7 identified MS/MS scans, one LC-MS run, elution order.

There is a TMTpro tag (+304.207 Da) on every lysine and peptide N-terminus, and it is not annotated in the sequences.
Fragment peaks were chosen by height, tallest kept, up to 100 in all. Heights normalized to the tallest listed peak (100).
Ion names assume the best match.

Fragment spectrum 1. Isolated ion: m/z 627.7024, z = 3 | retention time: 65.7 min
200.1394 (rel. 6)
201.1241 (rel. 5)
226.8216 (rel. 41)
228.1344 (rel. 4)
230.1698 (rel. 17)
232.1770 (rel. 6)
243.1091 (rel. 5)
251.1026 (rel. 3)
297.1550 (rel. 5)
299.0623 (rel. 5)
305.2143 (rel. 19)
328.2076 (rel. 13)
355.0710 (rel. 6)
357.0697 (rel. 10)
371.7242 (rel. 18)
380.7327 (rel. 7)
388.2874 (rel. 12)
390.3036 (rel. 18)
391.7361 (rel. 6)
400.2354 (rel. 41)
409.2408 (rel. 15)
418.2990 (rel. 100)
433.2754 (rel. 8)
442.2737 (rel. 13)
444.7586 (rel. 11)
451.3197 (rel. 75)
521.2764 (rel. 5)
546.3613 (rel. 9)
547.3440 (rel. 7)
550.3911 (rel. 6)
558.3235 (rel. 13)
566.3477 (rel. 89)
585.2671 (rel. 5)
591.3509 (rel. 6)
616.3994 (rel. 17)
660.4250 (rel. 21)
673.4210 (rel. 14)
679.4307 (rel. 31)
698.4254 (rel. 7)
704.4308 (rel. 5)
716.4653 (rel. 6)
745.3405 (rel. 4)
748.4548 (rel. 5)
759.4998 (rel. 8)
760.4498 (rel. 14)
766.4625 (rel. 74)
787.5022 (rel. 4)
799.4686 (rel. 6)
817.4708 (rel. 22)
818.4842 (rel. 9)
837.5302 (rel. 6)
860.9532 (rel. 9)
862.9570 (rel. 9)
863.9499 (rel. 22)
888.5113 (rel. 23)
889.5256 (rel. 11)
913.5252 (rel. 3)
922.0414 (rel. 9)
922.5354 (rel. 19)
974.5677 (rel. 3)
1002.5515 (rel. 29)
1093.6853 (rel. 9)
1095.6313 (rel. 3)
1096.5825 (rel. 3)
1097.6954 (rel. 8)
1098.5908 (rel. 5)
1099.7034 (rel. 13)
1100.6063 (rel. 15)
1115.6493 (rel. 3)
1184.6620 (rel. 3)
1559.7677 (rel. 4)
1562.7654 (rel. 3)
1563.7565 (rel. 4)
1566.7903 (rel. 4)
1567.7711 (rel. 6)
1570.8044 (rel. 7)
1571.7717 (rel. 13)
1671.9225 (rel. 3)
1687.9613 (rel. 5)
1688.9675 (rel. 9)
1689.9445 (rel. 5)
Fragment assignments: y1 at 451.3197 | y2 at 566.3477 | y3 at 679.4307 | y4 at 766.4625 | b1 at 418.2990 | b3 at 616.3994 | b4 at 673.4210 | b5 at 760.4498 | b6 at 817.4708 | b7 at 888.5113 | b8 at 1002.5515 | y4-H2O at 748.4548 | b6-H2O at 799.4686 | b10-H2O at 1184.6620 | a1 at 390.3036 | internal NI-CO at 200.1394 | internal IS at 201.1241 | internal NI at 228.1344 | internal GAN at 243.1091 | whole tag at 305.2143
Possible sequences: {"LPTGSGANISIDK": "99%"}
Formula: C70[13C]14H143N17[15N]4O26
Error: -0.6 ppm
Bond coverage: 11 of 12

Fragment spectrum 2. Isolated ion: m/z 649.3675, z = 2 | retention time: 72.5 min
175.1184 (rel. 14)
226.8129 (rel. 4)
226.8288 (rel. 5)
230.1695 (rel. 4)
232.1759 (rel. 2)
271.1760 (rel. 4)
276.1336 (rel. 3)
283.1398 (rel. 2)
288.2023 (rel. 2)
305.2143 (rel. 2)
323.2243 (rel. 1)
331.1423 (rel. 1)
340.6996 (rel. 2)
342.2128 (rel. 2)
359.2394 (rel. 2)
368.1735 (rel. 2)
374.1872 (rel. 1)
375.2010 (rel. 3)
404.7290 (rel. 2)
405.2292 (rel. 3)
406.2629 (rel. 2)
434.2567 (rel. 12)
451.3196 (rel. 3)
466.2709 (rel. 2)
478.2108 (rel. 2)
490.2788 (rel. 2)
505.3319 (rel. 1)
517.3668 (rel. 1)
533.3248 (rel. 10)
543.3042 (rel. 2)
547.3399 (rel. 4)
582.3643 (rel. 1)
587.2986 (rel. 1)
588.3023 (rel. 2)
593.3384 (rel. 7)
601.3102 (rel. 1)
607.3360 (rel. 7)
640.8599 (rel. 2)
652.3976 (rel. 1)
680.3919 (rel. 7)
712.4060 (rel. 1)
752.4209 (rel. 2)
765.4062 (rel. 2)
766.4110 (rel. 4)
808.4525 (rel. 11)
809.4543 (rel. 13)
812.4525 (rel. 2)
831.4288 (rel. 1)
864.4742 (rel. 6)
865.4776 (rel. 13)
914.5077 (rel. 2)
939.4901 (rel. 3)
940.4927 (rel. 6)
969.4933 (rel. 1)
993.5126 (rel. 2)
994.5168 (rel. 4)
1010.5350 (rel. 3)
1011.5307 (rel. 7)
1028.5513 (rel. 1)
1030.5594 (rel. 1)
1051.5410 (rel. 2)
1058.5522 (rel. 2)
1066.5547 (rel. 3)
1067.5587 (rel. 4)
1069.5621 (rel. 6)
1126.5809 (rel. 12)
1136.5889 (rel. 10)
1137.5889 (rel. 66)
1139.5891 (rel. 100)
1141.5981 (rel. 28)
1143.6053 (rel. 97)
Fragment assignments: y1 at 175.1184 | y2 at 288.2023 | y3 at 359.2394 | y4 at 490.2788 | y6 at 765.4062 | y7 at 864.4742 | b1 at 434.2567 | b2 at 533.3248 | b3 at 680.3919 | b4 at 808.4525 | b5 at 939.4901 | b6 at 1010.5350 | y2-NH3 at 271.1760 | y3-NH3 at 342.2128 | y5-NH3 at 601.3102 | a1 at 406.2629 | a2 at 505.3319 | a3 at 652.3976 | whole tag at 305.2143
Possible sequences: {"EVFQMALR": "99%"}
Formula: C52[13C]7H97N13[15N]2O15S
Error: +1.5 ppm
Bond coverage: 7 of 7

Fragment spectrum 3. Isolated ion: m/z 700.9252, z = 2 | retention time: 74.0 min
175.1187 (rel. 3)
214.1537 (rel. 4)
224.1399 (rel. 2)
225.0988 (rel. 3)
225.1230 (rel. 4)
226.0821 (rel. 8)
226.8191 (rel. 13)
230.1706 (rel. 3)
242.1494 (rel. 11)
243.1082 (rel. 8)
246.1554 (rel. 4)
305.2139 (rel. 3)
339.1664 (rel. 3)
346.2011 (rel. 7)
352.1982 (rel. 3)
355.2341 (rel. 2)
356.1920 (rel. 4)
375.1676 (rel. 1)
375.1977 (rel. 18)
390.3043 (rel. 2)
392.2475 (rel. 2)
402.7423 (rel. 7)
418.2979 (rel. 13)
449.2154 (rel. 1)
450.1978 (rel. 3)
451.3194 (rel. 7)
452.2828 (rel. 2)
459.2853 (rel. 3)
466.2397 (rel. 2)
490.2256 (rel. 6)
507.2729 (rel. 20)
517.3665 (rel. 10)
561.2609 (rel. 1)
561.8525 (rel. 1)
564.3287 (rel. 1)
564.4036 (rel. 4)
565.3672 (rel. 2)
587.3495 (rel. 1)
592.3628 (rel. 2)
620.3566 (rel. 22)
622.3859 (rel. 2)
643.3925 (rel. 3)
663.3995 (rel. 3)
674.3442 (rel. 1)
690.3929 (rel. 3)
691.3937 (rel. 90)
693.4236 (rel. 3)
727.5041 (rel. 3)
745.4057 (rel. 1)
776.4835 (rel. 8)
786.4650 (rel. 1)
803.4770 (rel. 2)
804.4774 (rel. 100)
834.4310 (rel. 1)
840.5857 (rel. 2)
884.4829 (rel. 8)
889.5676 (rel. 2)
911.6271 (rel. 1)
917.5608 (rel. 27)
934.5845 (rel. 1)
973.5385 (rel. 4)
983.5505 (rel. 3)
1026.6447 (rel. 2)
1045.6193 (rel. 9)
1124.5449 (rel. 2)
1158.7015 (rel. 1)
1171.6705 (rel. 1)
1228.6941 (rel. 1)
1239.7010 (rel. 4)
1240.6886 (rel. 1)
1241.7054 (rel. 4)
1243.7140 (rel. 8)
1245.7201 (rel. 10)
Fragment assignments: y1 at 175.1187 | y2 at 246.1554 | y3 at 375.1977 | y4 at 490.2256 | y5 at 561.2609 | y6 at 674.3442 | y8 at 884.4829 | y9 at 983.5505 | b1 at 418.2979 | b2 at 517.3665 | b4 at 727.5041 | b5 at 840.5857 | b6 at 911.6271 | b7 at 1026.6447 | a1 at 390.3043 | whole tag at 305.2139
Possible sequences: {"LVPIIADEAR": "90%"}
Formula: C57[13C]7H110N14[15N]2O18
Error: -0.1 ppm
Bond coverage: 8 of 9

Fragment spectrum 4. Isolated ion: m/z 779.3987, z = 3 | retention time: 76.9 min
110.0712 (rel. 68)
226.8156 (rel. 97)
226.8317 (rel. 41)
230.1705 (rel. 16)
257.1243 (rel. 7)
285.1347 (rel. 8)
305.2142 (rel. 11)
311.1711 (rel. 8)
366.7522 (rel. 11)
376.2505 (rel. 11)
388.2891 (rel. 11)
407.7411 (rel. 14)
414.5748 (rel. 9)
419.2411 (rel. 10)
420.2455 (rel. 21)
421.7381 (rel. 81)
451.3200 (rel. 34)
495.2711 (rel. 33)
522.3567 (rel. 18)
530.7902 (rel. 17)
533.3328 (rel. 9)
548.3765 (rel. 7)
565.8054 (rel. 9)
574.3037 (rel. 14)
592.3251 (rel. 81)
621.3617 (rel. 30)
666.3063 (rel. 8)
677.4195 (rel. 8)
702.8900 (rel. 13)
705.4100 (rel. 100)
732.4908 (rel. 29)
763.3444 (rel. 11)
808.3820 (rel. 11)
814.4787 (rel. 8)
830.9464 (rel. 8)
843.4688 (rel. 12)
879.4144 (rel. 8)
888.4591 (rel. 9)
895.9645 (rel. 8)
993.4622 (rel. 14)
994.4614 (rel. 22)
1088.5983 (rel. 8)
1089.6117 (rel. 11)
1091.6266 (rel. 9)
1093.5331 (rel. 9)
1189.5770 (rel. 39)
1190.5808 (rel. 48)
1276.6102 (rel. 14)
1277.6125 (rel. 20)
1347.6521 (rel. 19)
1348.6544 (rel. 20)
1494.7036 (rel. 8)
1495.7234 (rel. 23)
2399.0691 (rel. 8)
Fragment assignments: y6 at 666.3063 | y8 at 808.3820 | y9 at 879.4144 | y10 at 993.4622 | y12 at 1189.5770 | y13 at 1276.6102 | y14 at 1347.6521 | y15 at 1494.7036 | b1 at 376.2505 | b3 at 592.3251 | b4 at 705.4100 | b5++ at 421.7381 | b6++ at 495.2711 | b7++ at 530.7902 | b8++ at 574.3037 | internal NAA at 257.1243 | internal HF at 285.1347 | internal PVN at 311.1711 | imm(H) at 110.0712 | whole tag at 305.2142 | y12 iso1 at 1190.5808 | y13 iso1 at 1277.6125 | y14 iso1 at 1348.6544
Possible sequences: {"ATDLHFASPVNAAAMMAASR": "99%"}
Formula: C94[13C]7H163N27[15N]2O30S2
Error: +0.2 ppm
Bond coverage: 11 of 19

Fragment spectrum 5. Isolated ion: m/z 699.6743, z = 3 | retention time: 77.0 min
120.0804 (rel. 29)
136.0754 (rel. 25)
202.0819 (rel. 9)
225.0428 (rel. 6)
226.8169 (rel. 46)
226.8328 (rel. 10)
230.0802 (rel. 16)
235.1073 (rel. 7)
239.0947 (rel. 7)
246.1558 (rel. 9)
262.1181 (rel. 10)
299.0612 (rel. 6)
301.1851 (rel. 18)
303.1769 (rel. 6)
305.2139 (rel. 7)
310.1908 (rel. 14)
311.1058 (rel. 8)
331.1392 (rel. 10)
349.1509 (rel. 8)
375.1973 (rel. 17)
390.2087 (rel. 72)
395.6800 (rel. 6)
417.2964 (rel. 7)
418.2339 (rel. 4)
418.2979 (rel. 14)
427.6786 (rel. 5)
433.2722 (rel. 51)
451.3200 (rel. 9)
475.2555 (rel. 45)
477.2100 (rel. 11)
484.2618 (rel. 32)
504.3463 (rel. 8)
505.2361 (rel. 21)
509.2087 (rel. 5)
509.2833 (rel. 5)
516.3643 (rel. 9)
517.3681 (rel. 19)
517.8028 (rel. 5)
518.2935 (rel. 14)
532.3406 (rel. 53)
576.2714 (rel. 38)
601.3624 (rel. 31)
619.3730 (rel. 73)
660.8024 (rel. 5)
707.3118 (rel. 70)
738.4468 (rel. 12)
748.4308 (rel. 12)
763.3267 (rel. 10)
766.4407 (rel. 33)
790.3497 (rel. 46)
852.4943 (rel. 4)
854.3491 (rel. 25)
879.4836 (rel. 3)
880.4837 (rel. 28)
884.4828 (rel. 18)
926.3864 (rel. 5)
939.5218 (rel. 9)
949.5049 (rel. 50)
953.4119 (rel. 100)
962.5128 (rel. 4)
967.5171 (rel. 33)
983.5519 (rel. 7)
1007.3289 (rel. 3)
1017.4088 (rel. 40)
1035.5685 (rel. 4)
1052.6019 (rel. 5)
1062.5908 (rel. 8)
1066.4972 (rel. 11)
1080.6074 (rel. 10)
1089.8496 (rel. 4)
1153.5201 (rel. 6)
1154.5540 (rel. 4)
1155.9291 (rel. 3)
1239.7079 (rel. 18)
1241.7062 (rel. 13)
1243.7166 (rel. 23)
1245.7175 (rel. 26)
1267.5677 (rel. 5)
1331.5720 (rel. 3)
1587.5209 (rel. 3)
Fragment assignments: y2 at 246.1558 | y3 at 303.1769 | y4 at 390.2087 | y5 at 505.2361 | y6 at 576.2714 | y7 at 707.3118 | y8 at 854.3491 | y8++ at 427.6786 | y9 at 1017.4088 | y9++ at 509.2087 | y12 at 1331.5720 | b1 at 433.2722 | b2 at 532.3406 | b3 at 619.3730 | b4 at 766.4407 | b5 at 880.4837 | b6 at 967.5171 | b7 at 1080.6074 | y8-CH4SO at 790.3497 | y8-CH4SO++ at 395.6800 | y9-CH4SO at 953.4119 | y9-CH4SO++ at 477.2100 | y10-CH4SO at 1066.4972 | y12-CH4SO at 1267.5677 | b3-H2O at 601.3624 | b4-H2O at 748.4308 | b6-H2O at 949.5049 | b7-H2O at 1062.5908 | a2 at 504.3463 | a4 at 738.4468 | a5 at 852.4943 | a6 at 939.5218 | a7 at 1052.6019 | internal NS at 202.0819 | internal SF at 235.1073 | internal FN at 262.1181 | internal YM[+15.9949] at 311.1058 | internal SFN-H2O at 331.1392 | internal SFN at 349.1509 | imm(F) at 120.0804 | imm(Y) at 136.0754 | whole tag at 305.2139
Possible sequences: {"QVSFNSIYM[+15.9949]MADSGAR": "98%"}
Formula: C83[13C]7H142N22[15N]2O29S2
Error: +0.9 ppm
Bond coverage: 14 of 15

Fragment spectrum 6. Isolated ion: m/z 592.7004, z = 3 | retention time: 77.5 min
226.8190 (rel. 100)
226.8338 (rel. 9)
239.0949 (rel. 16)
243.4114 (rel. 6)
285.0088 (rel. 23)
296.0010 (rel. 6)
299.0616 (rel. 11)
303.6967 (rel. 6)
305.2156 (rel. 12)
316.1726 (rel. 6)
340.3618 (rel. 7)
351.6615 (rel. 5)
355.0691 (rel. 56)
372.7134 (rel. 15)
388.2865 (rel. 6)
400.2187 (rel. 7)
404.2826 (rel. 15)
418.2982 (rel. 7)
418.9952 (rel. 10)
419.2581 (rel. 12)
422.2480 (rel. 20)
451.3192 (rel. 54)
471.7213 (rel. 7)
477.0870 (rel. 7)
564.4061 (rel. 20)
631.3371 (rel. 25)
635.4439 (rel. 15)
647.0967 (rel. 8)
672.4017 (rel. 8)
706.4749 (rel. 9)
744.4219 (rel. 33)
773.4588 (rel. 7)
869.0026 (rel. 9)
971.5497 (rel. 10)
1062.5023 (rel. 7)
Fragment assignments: y1 at 451.3192 | y2 at 564.4061 | y3 at 635.4439 | y4 at 706.4749 | b1 at 419.2581 | b3 at 631.3371 | b4 at 744.4219 | b7 at 971.5497 | whole tag at 305.2156
Possible sequences: {"NPDIVAGVAALK": "99%"}
Formula: C68[13C]14H140N16[15N]4O22
Error: -0.5 ppm
Bond coverage: 8 of 11

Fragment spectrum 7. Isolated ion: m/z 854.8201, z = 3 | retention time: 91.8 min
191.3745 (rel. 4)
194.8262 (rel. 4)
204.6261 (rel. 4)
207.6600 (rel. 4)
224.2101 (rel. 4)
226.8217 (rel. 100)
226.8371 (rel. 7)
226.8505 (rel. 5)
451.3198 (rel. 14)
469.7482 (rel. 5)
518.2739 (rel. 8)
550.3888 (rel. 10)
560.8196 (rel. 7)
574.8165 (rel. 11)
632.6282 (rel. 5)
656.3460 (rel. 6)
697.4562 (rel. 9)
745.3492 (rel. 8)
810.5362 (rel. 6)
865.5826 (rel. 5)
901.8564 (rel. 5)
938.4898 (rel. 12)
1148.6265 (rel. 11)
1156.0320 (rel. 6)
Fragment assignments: y1 at 451.3198 | y2 at 550.3888 | y3 at 697.4562 | y4 at 810.5362 | b6 at 938.4898 | b8 at 1148.6265
Possible sequences: {"VQAYDGPIYIADAALFVK": "90%"}
Formula: C109[13C]14H190N22[15N]4O32
Error: -0.2 ppm
Bond coverage: 6 of 17

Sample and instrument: Proteolytic enzyme: trypsin. The instrument in this experiment was Orbitrap Fusion Lumos.